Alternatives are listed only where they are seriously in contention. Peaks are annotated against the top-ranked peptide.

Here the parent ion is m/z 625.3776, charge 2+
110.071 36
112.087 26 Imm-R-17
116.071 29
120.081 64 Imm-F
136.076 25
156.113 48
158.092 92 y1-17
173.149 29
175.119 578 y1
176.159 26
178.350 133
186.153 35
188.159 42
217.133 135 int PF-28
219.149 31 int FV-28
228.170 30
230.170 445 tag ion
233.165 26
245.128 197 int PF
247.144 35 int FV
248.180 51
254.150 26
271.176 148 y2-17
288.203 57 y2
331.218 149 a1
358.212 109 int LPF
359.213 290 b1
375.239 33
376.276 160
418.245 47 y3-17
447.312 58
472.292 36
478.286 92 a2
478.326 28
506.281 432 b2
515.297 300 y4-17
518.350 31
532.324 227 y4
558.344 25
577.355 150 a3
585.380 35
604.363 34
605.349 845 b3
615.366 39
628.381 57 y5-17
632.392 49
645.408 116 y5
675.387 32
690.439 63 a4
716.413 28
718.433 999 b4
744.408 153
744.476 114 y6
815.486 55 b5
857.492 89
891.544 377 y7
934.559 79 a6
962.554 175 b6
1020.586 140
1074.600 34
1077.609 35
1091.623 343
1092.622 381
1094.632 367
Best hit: [+229.1629]-EFVLPFLR, probability 99%
Mods: a TMT 6/10/11-plex tag on the N-terminus
Chemical formula: C59[13C]4H97N12[15N]O13
Precursor error: -2.1 ppm
Share of listed intensity explained: 71%
From protein: Gem-associated protein 4 (GEMIN4, P57678)
Residues: 654-661
Protein's organism: Homo sapiens

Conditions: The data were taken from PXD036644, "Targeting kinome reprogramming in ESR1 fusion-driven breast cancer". Organisms in this study: Homo sapiens and Mus musculus. Experimental condition: material: patient-derived xenograft tumor; clinical group: ER-positive breast cancer; fraction: 04. Protease used: trypsin. MS instrument: LTQ Orbitrap | fragmentation: HCD.